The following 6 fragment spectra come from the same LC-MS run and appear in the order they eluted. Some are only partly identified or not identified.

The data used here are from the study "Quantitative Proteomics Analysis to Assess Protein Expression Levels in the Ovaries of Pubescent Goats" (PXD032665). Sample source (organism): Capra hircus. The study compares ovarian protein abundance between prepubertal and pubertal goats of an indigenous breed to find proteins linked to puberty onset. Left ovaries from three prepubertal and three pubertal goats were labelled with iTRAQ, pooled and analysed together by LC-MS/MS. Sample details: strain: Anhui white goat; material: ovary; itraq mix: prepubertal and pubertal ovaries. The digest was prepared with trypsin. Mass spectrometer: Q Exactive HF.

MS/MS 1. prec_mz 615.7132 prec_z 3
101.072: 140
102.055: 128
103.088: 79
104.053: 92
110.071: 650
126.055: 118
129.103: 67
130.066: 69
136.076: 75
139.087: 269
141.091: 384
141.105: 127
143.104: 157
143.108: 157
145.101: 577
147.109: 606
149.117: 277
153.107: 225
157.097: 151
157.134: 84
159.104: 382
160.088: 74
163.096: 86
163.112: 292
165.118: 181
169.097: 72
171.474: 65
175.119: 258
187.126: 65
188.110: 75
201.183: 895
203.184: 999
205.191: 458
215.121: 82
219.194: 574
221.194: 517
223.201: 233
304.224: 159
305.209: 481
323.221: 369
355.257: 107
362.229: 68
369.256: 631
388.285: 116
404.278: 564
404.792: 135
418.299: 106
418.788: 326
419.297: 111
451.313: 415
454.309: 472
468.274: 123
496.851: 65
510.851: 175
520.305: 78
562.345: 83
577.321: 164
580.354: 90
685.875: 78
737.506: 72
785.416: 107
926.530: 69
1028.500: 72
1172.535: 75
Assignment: [iTRAQ8plex]-K[iTRAQ8plex]VALMNEK[iTRAQ8plex] (75%)
Explained peaks: imm E = 102.055 | imm M = 104.053 | intact tag = 305.209 | b1^2 = 369.256 | b2^2 = 418.788 | y1 = 451.313 | b3^2 = 454.309 | b4^2 = 510.851 | y2-H2O = 562.345 | y2 = 580.354 | b1 = 737.506

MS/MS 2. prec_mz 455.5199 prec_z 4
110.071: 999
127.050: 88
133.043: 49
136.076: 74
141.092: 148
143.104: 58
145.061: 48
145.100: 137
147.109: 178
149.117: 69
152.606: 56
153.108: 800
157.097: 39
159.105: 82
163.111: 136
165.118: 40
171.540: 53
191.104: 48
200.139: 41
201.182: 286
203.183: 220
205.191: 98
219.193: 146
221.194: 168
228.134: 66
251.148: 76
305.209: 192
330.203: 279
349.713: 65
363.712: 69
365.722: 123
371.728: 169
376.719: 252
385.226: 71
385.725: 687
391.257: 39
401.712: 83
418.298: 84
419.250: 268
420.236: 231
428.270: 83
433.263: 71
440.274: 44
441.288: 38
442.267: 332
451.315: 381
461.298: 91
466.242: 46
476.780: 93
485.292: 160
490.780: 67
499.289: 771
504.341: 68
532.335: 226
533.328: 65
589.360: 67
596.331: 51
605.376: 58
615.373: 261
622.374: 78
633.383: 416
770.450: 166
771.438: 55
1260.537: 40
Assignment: no reliable match

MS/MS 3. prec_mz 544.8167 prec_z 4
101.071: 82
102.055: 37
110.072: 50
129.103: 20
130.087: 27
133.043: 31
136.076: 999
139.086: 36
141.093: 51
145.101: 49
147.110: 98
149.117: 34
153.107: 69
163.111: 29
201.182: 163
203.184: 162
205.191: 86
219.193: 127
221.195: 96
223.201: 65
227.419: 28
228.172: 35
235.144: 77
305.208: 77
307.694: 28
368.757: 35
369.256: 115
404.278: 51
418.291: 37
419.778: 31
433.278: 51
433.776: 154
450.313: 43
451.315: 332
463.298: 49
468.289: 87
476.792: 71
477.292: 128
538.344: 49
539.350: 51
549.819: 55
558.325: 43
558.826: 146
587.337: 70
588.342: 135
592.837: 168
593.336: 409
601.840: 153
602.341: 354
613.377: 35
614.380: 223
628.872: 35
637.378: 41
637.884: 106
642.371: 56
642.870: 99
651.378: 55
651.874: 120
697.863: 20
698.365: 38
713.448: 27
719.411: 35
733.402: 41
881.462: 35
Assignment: none found

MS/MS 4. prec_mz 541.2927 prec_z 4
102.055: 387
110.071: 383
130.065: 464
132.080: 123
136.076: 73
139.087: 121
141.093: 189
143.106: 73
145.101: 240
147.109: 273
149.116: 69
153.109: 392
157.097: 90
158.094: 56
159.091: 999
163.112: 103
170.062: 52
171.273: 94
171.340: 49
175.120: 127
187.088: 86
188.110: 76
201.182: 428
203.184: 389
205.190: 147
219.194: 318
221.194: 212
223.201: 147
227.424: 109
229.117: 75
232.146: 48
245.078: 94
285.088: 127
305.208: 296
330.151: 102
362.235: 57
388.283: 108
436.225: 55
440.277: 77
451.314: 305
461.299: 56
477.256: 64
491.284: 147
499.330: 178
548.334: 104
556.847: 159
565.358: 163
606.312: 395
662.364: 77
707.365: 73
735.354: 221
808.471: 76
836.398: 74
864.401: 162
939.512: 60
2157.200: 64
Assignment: [iTRAQ8plex]-WDEEWDK[iTRAQ8plex]NK[iTRAQ8plex] (99%)
Explained peaks: imm E = 102.055 | imm W = 159.091 | intact tag = 305.208 | y1 = 451.314 | b1 = 491.284 | y3^2 = 499.330 | y2-NH3 = 548.334 | y4^2 = 556.847 | y2 = 565.358 | b2 = 606.312 | a3 = 707.365 | b3 = 735.354 | a4 = 836.398 | b4 = 864.401

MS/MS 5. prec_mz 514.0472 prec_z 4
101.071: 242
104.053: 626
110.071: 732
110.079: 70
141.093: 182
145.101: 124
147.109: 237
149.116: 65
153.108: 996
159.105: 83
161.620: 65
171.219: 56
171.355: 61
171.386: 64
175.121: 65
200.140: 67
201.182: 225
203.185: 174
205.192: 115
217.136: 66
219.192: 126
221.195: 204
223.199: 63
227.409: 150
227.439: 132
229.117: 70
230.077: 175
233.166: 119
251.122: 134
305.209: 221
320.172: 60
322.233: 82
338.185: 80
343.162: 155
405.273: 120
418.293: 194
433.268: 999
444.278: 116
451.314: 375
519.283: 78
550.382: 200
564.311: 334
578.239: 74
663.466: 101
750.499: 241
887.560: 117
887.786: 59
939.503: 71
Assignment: [iTRAQ8plex]-QMFIDNIHSIVK[iTRAQ8plex] (99%)
Explained peaks: imm Q = 101.071 | imm M = 104.053 | imm H = 110.071 | int. ID = 229.117 | int. DN = 230.077 | intact tag = 305.209 | a1 = 405.273 | b1 = 433.268 | y5^2 = 444.278 | y1 = 451.314 | y2 = 550.382 | b2 = 564.311 | y3 = 663.466 | y4 = 750.499 | y5 = 887.560

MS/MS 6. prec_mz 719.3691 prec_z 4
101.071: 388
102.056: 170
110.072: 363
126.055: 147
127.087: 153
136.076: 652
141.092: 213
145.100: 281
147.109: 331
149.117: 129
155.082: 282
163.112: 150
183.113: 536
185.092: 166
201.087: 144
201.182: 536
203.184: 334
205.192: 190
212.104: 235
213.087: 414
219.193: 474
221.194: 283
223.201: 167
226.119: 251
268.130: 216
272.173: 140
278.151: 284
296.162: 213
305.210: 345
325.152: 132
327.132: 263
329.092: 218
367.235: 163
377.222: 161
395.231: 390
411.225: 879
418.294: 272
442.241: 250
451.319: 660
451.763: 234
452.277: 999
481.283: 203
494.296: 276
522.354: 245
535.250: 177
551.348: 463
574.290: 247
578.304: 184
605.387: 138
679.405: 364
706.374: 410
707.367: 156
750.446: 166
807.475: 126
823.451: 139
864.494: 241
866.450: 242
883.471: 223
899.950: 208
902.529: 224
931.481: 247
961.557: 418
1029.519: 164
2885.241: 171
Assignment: [iTRAQ8plex]-FVQANPDFAEEYLYPEQTRPR (90%)
Explained peaks: imm Q = 101.071 | imm E = 102.056 | imm Y = 136.076 | y2 = 272.173 | int. NPD = 327.132 | y7^2 = 442.241 | b1 = 452.277 | b2 = 551.348 | b3 = 679.405 | b4 = 750.446 | b5 = 864.494 | y7-NH3 = 866.450 | y7 = 883.471 | y14^2 = 899.950 | b6 = 961.557 | y8-NH3 = 1029.519